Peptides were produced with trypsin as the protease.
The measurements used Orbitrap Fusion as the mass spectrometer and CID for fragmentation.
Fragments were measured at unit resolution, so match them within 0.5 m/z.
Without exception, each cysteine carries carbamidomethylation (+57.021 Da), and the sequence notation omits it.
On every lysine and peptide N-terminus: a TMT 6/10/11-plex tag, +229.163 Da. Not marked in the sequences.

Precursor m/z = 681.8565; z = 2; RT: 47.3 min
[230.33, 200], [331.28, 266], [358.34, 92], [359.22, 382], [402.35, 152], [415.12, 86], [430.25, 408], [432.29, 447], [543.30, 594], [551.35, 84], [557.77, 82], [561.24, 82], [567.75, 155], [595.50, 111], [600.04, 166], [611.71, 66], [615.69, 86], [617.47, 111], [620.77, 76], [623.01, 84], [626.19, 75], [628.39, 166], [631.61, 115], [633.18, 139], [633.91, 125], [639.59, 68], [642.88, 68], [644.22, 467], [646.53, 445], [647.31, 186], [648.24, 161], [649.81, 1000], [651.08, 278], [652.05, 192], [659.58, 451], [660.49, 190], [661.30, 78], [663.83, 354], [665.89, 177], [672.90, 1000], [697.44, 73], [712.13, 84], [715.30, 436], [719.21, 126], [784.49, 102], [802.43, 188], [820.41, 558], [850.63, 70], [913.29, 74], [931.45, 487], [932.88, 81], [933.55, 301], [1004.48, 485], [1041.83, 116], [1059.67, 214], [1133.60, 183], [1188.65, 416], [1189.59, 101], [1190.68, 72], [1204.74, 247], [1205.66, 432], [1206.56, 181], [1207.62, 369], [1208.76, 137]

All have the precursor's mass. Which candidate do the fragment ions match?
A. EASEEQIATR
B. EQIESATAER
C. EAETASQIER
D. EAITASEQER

D
Totals of matched b and y ions: 6 for A, 6 for B, 8 for C and 16 for D.

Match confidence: 0.99
Peak labels:
y3 432.29
y4 561.24
y6 719.21
y7 820.41
y8 933.55
y9 1004.48
b1 359.22
b2 430.25
b3 543.30
b4 644.22
b5 715.30
b6 802.43
b7 931.45
b8 1059.67
b9 1188.65
y3-NH3 415.12
b4-H2O 626.19
b5-H2O 697.44
b6-H2O 784.49
b7-H2O 913.29
a1 331.28
a2 402.35
parent-H2O 2+ 672.90
b9 M+1 1189.59